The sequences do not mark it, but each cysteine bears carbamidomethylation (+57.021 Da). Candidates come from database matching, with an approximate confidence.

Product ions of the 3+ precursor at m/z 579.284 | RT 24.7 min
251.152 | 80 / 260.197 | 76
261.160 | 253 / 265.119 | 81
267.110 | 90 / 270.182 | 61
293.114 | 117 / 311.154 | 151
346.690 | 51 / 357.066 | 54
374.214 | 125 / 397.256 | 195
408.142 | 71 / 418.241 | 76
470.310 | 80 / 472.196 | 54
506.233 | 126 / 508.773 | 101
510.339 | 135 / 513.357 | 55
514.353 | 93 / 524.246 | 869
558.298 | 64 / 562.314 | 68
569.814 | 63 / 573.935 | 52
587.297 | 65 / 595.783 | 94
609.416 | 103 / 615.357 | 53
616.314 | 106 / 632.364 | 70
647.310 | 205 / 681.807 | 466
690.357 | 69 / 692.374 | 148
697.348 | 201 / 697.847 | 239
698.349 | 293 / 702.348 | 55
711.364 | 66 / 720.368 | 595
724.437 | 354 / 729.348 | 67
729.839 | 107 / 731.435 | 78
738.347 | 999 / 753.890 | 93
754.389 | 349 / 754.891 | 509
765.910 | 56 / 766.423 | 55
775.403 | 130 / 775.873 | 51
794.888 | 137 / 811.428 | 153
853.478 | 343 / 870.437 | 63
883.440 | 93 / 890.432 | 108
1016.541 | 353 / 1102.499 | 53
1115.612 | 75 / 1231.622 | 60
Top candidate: FLLGDNWDKGTDAQR
Estimated probability: 0.99
Theoretical neutral mass: 1734.8325 Da
Intensity explained: 21%
Bonds covered: 7 of 14
Protein match: Toluene tolerance protein (MXAN_6518, Q1CY82)
Residues whose order the peaks leave open: L3-D5, N6-W7, G10-D12, A13-R15
Fragment assignments:
b2	261.160
y3	374.214
y10(2+)	595.783
y6	647.310
y13-18(2+)	729.348
y13-17(2+)	729.839
y13(2+)	738.347
y7	775.403
y14(2+)	794.888
y8	890.432
Likely interfering peptide: HELSGPVYEDVIHLK (3+, m/z 579.31): y2 260.197, b2 267.110, y3 397.256, y4 510.339, b5 524.246, b7 720.368, y6 724.437, y7 853.478, y8 1016.541, y9 1115.612

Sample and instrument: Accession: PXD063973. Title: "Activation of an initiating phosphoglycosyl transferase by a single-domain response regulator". The sample analysed here came from Myxococcus xanthus DK 1622. Cells grown exponentially in 1% CTT broth; whole-cell SLS lysis, trypsin digest and DIA, or biotin labelling, streptavidin pull-down and on-bead digest with DDA; nanoLC C18, Orbitrap Exploris 480, HCD. Sample conditions: strain: DK1622 background; material: cells. Protein digestion was performed with trypsin. Fragmentation: HCD; instrument: Orbitrap Exploris 480.